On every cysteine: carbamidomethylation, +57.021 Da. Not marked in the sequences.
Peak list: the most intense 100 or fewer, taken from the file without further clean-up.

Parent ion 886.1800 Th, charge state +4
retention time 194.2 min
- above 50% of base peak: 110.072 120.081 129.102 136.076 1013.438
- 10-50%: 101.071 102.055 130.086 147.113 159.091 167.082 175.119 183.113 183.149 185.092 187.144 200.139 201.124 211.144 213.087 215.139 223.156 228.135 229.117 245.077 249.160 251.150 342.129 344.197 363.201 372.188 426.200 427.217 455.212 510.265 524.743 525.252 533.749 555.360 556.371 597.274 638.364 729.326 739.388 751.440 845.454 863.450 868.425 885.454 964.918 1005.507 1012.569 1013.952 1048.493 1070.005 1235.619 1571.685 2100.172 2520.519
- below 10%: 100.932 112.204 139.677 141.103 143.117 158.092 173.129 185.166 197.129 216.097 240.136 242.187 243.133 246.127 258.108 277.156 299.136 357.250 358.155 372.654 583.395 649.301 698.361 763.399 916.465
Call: TLQKLDEYLNSPLPDEIDENSMEDIKFSTR at M+1 (prob. 40%) / TLQKLDEYLN[Deamidated]SPLPDEIDENSMEDIKFSTR (prob. 30%) / TLQ[Deamidated]KLDEYLNSPLPDEIDENSMEDIKFSTR (prob. 20%)
Protein match: Chloride intracellular channel protein 4 (CLIC4, Q9Y696)
Species: Homo sapiens
Measured neutral mass: 3540.691 Da (M+1 peak)
Fragment annotation, taking the likeliest candidate: immonium Q at 101.071; immonium E at 102.055; immonium F at 120.081; immonium Y at 136.076; y1-NH3 at 158.092; y1 at 175.119; a2 at 187.144; b2-H2O at 197.129; b2 at 215.139; y6+++ at 251.150; int(NSP) at 299.136; int(PDE) at 342.129; y3 at 363.201; int(LPDE) at 455.212; y4 at 510.265; y5 at 638.364; y6 at 751.440; y16++ at 964.918; y17++ at 1013.438; y18++ at 1070.005; y13 at 1571.685

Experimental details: Source species: Homo sapiens. Sample details: material: primary fibroblasts; treatment: interleukin 1-beta; extract: cytoplasmic fraction; method: Q Exactive, data-dependent, label-free. Digestion protease: trypsin. Fragmented using HCD.